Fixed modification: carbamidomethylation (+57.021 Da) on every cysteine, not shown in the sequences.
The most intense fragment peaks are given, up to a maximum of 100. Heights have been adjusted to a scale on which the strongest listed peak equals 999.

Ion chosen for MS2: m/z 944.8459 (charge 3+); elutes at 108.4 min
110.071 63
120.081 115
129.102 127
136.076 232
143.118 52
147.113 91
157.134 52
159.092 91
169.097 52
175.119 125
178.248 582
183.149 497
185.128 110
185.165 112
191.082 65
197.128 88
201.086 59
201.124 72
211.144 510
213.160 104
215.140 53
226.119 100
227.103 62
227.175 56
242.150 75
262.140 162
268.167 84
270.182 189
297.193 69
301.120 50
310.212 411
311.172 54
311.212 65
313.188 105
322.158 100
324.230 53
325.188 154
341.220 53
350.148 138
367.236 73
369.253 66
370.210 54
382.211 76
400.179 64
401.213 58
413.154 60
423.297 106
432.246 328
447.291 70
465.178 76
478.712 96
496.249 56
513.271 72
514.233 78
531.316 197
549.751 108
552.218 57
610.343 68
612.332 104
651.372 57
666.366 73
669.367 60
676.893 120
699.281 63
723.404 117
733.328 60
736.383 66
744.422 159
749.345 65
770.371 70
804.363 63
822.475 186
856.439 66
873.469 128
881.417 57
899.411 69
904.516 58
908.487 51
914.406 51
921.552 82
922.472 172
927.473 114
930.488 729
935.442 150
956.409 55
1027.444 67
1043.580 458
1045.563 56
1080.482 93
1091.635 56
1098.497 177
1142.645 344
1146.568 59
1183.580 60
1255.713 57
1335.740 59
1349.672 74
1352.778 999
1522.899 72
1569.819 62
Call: YWDSFSIGAALVGIPIVIGENVVGIDK
Probability correct: 0.99
Modifications: none
Chemical formula: C133H206N30O38
Calculated monoisotopic mass: 2831.5109 Da
Error: +1.7 ppm
Cleavages seen: 20 of 26
Stretches of unproven order: Y1-W2, S6-I7, L11-V12, G13-I14, N21-V22, G24-I25
Marked peaks: 1352.778 [y13]; 930.488 [y9]; 211.144 [int IP]; 183.149 [int IP-CO]; 1043.580 [y10]; 310.212 [int PIV]; 1142.645 [y11]; 432.246 [y4]; 136.076 [Y immonium]; 531.316 [y5]; 270.182 [int LVG]; 1098.497 [b10]; 262.140 [y2]; 744.422 [y7]; 350.148 [b2]; 873.469 [y8]; 129.102 [y1-H2O]; 676.893 [y13++]; 120.081 [F immonium]; 185.165 [int LV-CO]; 185.128 [int AL]; 423.297 [int IPIV]; 313.188 [int NVV]; 213.160 [int LV]; 322.158 [a2]; 1080.482 [b10-H2O]; 147.113 [y1]; 159.092 [W immonium]; 268.167 [int GIP]; 465.178 [b3]; 242.150 [int IGA]; 1349.672 [b13-H2O]; 367.236 [int VGIP]; 201.124 [int SI]; 1522.899 [y15]; 899.411 [b7]; 1027.444 [b9]; 856.439 [y8-NH3]; 369.253 [int VVGI]; 699.281 [b5]; 1335.740 [y13-NH3]; 1255.713 [y12]; 552.218 [b4]; 956.409 [b8]; 370.210 [int NVVG]; 324.230 [int IPI]; 341.220 [int ALVG]; 157.134 [int AL-CO]

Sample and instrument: The sample was prepared from Moorella thermoacetica ATCC 39073. Recorded for this sample: strain: ATCC 39073. The protease here was trypsin. MS instrument: Orbitrap Fusion Lumos | fragmentation: HCD.